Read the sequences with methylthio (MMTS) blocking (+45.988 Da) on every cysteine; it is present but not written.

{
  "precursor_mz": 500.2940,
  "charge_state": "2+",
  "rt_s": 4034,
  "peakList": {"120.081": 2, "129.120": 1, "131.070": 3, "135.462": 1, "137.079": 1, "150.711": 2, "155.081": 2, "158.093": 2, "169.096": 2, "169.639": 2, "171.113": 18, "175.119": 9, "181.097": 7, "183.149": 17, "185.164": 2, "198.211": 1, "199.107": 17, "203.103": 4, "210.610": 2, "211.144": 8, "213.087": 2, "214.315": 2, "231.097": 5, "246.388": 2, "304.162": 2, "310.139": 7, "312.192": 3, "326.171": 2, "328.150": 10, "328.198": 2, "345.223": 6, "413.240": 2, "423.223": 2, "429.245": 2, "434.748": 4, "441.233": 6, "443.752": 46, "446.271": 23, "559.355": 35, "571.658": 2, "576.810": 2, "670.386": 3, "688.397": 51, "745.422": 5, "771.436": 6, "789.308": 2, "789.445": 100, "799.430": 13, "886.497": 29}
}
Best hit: LPTEITGLR (99%)
Modifications: none
Theoretical neutral mass: 998.5760 Da
Bonds covered: 7 of 8
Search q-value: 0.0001
Protein's organism: Marchantia polymorpha
Observed mass: 998.573 Da
Order not fixed by the main ion series: G7-L8
Ion assignments: y1-NH3 = 158.093 | internal GL = 171.113 | y1 = 175.119 | internal PT-H2O = 181.097 | a2 = 183.149 | internal PT = 199.107 | internal TE-CO = 203.103 | b2 = 211.144 | internal TE-H2O = 213.087 | internal TE = 231.097 | internal PTE-H2O = 310.139 | b3 = 312.192 | internal PTE = 328.150 | y3-NH3 = 328.198 | y3 = 345.223 | a4 = 413.240 | b4-H2O = 423.223 | y4-NH3 = 429.245 | y8-H2O++ = 434.748 | b4 = 441.233 | y8++ = 443.752 | y4 = 446.271 | y5 = 559.355 | y6-H2O = 670.386 | y6 = 688.397 | y7-H2O = 771.436 | y7 = 789.445 | y8 = 886.497

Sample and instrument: The sample material stems from Marchantia polymorpha. Proteolysis was carried out with trypsin. Acquisition details: instrument Orbitrap Exploris 480, fragmentation HCD.